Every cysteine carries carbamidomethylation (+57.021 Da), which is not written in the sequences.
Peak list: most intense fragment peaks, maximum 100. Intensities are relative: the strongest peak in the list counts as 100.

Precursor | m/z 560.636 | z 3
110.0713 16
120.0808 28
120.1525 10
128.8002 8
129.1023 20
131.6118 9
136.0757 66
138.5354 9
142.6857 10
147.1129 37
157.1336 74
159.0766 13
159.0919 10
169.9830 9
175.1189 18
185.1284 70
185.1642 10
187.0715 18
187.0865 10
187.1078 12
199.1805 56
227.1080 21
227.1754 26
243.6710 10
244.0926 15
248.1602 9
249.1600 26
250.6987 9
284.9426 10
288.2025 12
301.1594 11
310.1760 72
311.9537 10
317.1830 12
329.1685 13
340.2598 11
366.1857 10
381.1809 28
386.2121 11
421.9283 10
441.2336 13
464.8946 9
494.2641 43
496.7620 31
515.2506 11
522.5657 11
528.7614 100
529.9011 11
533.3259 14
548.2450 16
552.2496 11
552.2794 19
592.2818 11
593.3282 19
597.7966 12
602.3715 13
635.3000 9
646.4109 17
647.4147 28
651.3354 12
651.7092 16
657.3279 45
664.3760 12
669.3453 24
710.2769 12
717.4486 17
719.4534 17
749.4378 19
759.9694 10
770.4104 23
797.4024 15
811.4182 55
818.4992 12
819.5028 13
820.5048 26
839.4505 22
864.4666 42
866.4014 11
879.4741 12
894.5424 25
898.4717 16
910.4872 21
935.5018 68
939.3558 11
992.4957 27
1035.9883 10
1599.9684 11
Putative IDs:
1. LPETIDLGALYLSM[+15.9949]K	99%
Modifications: oxidation on M14; Formula: C76H126N16O24S; Theoretical neutral mass: 1678.8852 Da; Matched intensity: 22%; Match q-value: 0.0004; From protein: Pleckstrin (PLEK, P08567); Location: 120-134; Organism: Homo sapiens; Neutral mass: 1678.886 Da; Order taken from the database: L1-T4, I5-D6, S13-M14
Fragment matches: 136.0757 (imm Y), 657.3279 (y5), 494.2641 (y4), 147.1129 (y1), 381.1809 (y3), 669.3453 (b6), 770.4104 (y6), 839.4505 (b8), 910.4872 (b9), 129.1023 (y1-18), 593.3282 (y5-64), 898.4717 (y8), 329.1685 (y5(2+)), 441.2336 (b4), 651.3354 (b6-18), 317.1830 (y3-64)

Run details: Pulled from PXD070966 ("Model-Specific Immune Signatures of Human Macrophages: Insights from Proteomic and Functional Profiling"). The sample material stems from Homo sapiens. Experimental condition: material: PBMC-derived macrophages; treatment: untreated; time: 48 h; medium: RPMI-1640 with 5% human serum and M-CSF. Cleavage enzyme: trypsin. The spectra come from Orbitrap Exploris 480, and fragmentation was by HCD.